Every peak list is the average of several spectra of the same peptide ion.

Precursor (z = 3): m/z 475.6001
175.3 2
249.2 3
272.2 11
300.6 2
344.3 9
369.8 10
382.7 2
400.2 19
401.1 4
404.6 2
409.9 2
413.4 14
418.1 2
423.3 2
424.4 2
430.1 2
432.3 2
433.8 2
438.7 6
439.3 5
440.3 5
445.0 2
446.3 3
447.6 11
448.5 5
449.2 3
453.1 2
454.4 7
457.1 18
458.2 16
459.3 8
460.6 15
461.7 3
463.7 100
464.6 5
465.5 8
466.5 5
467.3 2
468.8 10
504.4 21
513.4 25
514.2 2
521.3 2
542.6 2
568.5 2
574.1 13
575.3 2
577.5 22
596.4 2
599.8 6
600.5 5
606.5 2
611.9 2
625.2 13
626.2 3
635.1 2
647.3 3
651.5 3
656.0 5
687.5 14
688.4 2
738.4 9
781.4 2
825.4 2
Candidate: RLPEEISSIQPR
Reliability: almost certain, 99%
Mods: none
Chemical formula: C61H105N19O20
Cleavages seen: 8 of 11
Residues whose order the peaks leave open: L2-E4, P11-R12
What each peak is: 272.2: y2, 344.3: y6^2, 369.8: b6^2, 400.2: y3, 401.1: y3 M+1, 413.4: b7^2, 457.1: b8^2, 465.5: y8^2, 504.4: b9-H2O^2, 513.4: y4 or b9^2, 577.5: b10^2, 600.5: y5, 625.2: b5, 626.2: b5 M+1, 635.1: y11^2, 687.5: y6, 688.4: y6 M+1, 738.4: b6

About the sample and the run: The sample under study is from Rattus norvegicus. The technique used to fragment the peptides was CID. MS2 resolution: low (0.5 m/z tolerance).